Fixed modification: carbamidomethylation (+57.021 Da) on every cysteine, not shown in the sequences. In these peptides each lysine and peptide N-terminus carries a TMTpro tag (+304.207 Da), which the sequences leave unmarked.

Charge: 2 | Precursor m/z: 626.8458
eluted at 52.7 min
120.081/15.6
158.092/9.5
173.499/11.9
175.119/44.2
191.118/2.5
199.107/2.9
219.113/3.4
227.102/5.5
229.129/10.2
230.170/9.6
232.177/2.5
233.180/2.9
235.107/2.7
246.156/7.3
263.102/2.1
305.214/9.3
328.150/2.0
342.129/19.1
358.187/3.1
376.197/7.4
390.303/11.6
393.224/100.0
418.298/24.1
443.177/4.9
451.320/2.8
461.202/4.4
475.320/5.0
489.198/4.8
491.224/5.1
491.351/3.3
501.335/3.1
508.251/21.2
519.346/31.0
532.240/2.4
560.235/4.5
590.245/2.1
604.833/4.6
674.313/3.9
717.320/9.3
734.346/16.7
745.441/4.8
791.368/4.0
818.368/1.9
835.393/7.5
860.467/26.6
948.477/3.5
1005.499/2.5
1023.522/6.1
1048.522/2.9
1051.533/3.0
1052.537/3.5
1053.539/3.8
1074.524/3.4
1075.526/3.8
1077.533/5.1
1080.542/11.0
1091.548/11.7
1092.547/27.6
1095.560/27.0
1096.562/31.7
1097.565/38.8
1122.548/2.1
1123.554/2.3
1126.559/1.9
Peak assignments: 393.224 (y3), 175.119 (y1), 519.346 (b2), 860.467 (b5), 418.298 (b1), 508.251 (y4), 342.129 (internal-PED), 734.346 (y6), 120.081 (imm(F)), 390.303 (a1), 229.129 (y2-NH3), 158.092 (y1-NH3), 305.214 (cleaved tag), 717.320 (y6-NH3), 835.393 (y7), 376.197 (y3-NH3), 246.156 (y2), 227.102 (internal-PE), 491.224 (y4-NH3), 443.177 (internal-TPED), 489.198 (internal-PEDF), 745.441 (b4), 560.235 (internal-PEDFA), 219.113 (internal-FA), 491.351 (a2), 501.335 (b2-H2O), 199.107 (internal-TP), 235.107 (internal-DF-CO), 191.118 (internal-FA-CO), 263.102 (internal-DF), 328.150 (internal-TPE), 818.368 (y7-NH3)
Putative peptide: LTPEDFAR, probability 0.99
Mods: only the fixed ones
Elemental formula: C50[13C]7H90N12[15N]2O17
Monoisotopic mass: 1251.6784 Da
Precursor mass error: -1.1 ppm
Bond coverage: 6 of 7
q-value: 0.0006
Protein: Vacuolar protein sorting-associated protein VTA1 homolog (Vta1, A6JP73)
Position in protein: 266-273
Measured neutral mass: 1251.677 Da

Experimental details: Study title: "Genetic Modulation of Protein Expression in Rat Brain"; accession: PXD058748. The sample material stems from Rattus norvegicus. Sample conditions: material: whole brain. Proteins were cut into peptides with trypsin. Instrument: Orbitrap Fusion (fragmentation by HCD).